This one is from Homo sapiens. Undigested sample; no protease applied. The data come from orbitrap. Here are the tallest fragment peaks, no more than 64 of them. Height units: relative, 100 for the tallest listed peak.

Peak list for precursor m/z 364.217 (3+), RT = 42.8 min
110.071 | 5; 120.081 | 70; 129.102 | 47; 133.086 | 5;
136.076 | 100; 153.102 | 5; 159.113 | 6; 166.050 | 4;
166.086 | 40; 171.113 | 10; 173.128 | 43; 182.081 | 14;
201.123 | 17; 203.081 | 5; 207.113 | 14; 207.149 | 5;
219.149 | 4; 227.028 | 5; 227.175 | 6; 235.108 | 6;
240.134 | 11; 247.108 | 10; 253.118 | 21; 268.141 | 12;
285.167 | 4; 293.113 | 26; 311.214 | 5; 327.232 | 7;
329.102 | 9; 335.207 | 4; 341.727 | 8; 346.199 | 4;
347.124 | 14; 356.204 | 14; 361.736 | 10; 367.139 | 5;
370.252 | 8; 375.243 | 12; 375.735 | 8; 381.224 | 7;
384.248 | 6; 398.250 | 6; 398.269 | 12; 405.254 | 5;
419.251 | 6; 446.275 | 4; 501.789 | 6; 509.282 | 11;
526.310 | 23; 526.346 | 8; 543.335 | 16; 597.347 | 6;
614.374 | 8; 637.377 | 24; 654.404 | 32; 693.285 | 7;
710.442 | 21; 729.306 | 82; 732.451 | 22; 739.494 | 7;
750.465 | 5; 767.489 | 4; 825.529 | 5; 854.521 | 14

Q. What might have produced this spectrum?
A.
* AQRIQKLSF 99%

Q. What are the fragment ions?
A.
  120.081 imm F
  166.086 y1
  253.118 y2
  356.204 b3
  501.789 y8-NH3++
  235.108 y2-H2O
  597.347 b5
  446.275 y7++

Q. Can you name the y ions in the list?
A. y1, y2 and y7.

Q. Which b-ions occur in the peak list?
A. b3 and b5.

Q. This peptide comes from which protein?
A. DNA polymerase iota (POLI, Q9UNA4), residues 303 to 311.

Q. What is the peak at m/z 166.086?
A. Assignment for m/z 166.086: y1, i.e. the last residue (F), charge 1+.